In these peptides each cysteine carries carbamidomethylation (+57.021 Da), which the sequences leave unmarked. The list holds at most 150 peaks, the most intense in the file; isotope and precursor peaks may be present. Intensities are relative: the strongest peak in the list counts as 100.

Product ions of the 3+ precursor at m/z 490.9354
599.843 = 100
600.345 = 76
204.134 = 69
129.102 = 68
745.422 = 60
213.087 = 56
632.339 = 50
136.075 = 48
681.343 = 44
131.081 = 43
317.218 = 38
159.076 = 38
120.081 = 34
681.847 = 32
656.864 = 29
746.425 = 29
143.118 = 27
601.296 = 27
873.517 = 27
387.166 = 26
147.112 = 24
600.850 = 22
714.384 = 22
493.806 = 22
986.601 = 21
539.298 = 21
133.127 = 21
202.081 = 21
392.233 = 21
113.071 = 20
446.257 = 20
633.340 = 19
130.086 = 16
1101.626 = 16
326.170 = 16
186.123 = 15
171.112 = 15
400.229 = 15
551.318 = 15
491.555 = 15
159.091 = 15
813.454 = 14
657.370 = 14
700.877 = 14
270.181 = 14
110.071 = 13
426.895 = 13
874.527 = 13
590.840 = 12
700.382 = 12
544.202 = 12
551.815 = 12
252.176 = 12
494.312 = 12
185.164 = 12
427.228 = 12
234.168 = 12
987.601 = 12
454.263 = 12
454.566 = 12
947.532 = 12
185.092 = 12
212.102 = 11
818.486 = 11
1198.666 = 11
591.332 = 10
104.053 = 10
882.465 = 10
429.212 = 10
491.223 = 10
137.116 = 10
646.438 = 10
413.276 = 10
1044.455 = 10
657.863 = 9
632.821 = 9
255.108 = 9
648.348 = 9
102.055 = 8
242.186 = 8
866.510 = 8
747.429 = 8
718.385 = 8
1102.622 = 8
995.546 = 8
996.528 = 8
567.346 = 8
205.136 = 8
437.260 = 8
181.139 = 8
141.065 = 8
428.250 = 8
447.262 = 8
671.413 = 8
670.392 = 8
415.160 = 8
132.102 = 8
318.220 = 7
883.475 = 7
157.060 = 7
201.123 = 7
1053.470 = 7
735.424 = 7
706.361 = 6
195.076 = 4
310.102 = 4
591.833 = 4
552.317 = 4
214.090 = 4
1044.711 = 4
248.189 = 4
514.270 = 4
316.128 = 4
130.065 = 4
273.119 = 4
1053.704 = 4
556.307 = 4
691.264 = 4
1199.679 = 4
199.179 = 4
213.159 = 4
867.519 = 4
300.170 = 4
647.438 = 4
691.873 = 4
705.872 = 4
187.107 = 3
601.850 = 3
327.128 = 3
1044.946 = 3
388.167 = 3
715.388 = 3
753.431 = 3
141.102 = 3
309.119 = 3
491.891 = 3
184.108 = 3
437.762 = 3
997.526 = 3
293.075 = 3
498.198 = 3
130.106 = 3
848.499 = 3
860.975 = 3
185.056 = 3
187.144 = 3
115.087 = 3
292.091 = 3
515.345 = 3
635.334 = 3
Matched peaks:
  147.112 y1 +K
  204.134 y2 +G
  317.218 y3 +I
  446.257 y4 +E
  632.339 y5 +W
  745.422 y6 +L
  873.517 y7 +K
  437.260 y7^2
  986.601 y8 +L
  493.806 y8^2
  1101.626 y9 +D
  551.318 y9^2
  599.843 y10^2 +P
  400.229 y10^3
  656.864 y11^2 +N
  700.382 y12^2 +S
  159.076 b2 +AS
  273.119 b3 +N
  129.102 y1-18
  130.086 y1-17
  186.123 y2-18
  187.107 y2-17
  428.250 y4-18
  590.840 y10-18^2
  591.332 y10-17^2
  648.348 y11-17^2
  691.873 y12-17^2
  141.065 b2-18
  255.108 b3-18
  131.081 a2
  143.118 internal-IG-28
  171.112 internal-IG
  184.108 internal-NP-28
  185.092 internal-PD-28
  202.081 internal-SN
  212.102 internal-NP
  213.087 internal-PD
  242.186 internal-LK
  300.170 internal-LW
  316.128 internal-WE
  326.170 internal-PDL
  327.128 internal-NPD
  429.212 internal-LWE
  454.263 internal-PDLK
  567.346 internal-PDLKL
  753.431 internal-PDLKLW
  102.055 E immonium
  159.091 W immonium
  130.106 y1-18 13C
  205.136 y2 13C
  214.090 internal-PD 13C
  318.220 y3 13C
  437.762 y7^2 13C
  447.262 y4 13C
  494.312 y8^2 13C
  591.833 y10-17^2 13C
  600.345 y10^2 13C
  600.850 y10^2 13C2
  633.340 y5 13C
  657.370 y11^2 13C
  700.877 y12^2 13C
  746.425 y6 13C
  747.429 y6 13C2
  874.527 y7 13C
  987.601 y8 13C
  1102.622 y9 13C
Ranking:
1. ASNPDLKLWEIGK (almost certain)
PTMs: none
Calculated monoisotopic mass: 1469.7878 Da
Error: -2.3 ppm
Matched intensity: 61%
Bonds covered: 12 of 12
Neutral mass: 1469.784 Da

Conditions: Sample origin: Homo sapiens. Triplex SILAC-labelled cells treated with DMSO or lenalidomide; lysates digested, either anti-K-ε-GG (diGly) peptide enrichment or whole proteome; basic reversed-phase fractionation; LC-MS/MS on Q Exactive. Recorded for this sample: extract: whole proteome; method: triplex SILAC (light/medium/heavy), basic reversed-phase fractionation, Q Exactive; silac mix: light lenalidomide 1 uM, medium lenalidomide 10 uM, heavy DMSO; fraction: 11. The protease here was trypsin. Acquired with HCD fragmentation.